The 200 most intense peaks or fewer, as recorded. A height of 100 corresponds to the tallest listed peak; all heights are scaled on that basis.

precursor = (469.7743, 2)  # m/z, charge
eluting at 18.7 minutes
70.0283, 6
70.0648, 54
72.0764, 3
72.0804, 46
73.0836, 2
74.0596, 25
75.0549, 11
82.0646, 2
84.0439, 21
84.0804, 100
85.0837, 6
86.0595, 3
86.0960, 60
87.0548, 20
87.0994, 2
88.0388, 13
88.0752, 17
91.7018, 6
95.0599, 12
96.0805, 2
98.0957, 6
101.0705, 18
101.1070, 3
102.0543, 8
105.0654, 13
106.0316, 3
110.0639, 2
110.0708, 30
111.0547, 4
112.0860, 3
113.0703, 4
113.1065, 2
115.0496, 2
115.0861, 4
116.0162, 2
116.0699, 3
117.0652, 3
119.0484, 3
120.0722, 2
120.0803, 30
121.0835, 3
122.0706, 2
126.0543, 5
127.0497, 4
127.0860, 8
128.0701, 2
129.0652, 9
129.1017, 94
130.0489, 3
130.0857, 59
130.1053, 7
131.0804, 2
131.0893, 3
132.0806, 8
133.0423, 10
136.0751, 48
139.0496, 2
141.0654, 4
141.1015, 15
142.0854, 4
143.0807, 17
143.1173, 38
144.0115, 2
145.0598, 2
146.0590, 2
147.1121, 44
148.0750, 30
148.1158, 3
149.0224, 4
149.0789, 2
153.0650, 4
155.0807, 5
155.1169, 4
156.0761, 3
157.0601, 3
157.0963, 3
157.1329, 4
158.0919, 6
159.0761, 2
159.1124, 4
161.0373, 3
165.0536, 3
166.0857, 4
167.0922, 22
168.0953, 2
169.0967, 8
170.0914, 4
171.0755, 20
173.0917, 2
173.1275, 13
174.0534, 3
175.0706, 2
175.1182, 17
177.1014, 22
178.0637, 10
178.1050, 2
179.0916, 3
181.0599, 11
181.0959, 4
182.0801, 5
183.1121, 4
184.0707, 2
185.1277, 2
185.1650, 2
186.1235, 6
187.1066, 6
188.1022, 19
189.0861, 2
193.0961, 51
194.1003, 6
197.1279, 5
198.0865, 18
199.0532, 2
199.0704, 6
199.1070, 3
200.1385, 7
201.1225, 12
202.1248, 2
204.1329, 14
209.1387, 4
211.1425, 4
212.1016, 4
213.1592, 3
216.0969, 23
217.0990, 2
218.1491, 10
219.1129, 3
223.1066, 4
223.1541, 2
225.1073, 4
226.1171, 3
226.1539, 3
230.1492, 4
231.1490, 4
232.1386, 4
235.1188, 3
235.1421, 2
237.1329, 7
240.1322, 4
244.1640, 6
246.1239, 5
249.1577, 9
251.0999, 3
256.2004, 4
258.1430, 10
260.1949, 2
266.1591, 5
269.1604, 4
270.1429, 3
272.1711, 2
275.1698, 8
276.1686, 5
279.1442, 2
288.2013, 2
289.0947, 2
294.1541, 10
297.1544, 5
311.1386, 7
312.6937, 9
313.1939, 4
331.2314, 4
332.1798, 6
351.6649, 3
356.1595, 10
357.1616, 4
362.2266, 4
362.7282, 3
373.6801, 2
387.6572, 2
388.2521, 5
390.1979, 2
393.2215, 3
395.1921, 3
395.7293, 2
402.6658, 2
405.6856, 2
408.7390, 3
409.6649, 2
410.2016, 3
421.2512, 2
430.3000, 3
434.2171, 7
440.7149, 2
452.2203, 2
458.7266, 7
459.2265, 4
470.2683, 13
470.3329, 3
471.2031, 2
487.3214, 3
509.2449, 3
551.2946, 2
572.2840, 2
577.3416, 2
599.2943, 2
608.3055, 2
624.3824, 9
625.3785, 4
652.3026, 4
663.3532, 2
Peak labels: 147.11 (y1), 218.15 (y2), 331.23 (y3), 430.30 (y4), 624.38 (y5), 312.69 (y5++), 362.23 (y6++), 216.10 (b2), 509.24 (b4), 129.10 (y1-H2O), 130.09 (y1-NH3), 200.14 (y2-H2O), 201.12 (y2-NH3), 198.09 (b2-H2O), 199.07 (b2-NH3), 297.15 (b3-H2O), 246.12 (b4-H2O++), 87.05 (a1), 188.10 (a2), 393.22 (int(VH(+57.02)V)), 72.08 (imm. V), 74.06 (imm. T), 84.08 (imm. K-NH3), 86.10 (imm. L/I), 101.11 (imm. K), 110.07 (imm. H), 73.08 (imm. V isotope), 85.08 (imm. K-NH3 isotope), 87.10 (imm. L/I isotope), 130.11 (y1-H2O isotope), 131.09 (y1-NH3 isotope), 148.12 (y1 isotope), 202.12 (y2-NH3 isotope), 217.10 (b2 isotope), 313.19 (y5++ isotope), 362.73 (y6++ isotope)
Rank 1: NTVH(+57.02)VLAK
Estimated confidence: 50%
Neutral mass: 937.534 Da

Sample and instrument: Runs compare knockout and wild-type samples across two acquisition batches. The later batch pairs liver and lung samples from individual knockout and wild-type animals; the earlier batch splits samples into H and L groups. Enzyme used for proteolysis: trypsin. For these spectra the fragmentation method was HCD.